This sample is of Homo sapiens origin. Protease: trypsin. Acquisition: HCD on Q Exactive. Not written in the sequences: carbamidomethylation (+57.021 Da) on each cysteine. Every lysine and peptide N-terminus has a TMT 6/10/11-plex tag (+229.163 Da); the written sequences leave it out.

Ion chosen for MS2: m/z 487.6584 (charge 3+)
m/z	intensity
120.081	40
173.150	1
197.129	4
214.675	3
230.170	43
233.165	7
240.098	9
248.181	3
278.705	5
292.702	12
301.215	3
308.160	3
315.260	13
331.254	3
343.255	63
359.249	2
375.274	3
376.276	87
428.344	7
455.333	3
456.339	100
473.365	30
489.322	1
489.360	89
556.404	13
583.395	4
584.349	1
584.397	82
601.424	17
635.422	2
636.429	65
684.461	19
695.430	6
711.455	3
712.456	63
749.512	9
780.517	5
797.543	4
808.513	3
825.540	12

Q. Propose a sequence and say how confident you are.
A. LLQQLFLK (secure, 99%)

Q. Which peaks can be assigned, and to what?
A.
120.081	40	imm(F)
173.150	1	?
197.129	4	?
214.675	3	?
230.170	43	tag ion
233.165	7	?
240.098	9	?
248.181	3	?
278.705	5	?
292.702	12	?
301.215	3	?
308.160	3	?
315.260	13	a1
331.254	3	?
343.255	63	b1
359.249	2	y1-NH3
375.274	3	?
376.276	87	y1
428.344	7	a2
455.333	3	?
456.339	100	b2
473.365	30	?
489.322	1	?
489.360	89	y2
556.404	13	a3
583.395	4	?
584.349	1	?
584.397	82	b3
601.424	17	?
635.422	2	?
636.429	65	y3
684.461	19	a4
695.430	6	b4-NH3
711.455	3	?
712.456	63	b4
749.512	9	y4
780.517	5	?
797.543	4	a5
808.513	3	b5-NH3
825.540	12	b5

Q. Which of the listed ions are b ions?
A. b1, b2, b3, b4 and b5.

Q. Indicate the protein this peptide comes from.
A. BRCA2 and CDKN1A-interacting protein (BCCIP, Q9P287), residues 77 to 84.

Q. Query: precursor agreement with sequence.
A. The deviation from the calculated m/z of 487.6583 is +0.1 ppm.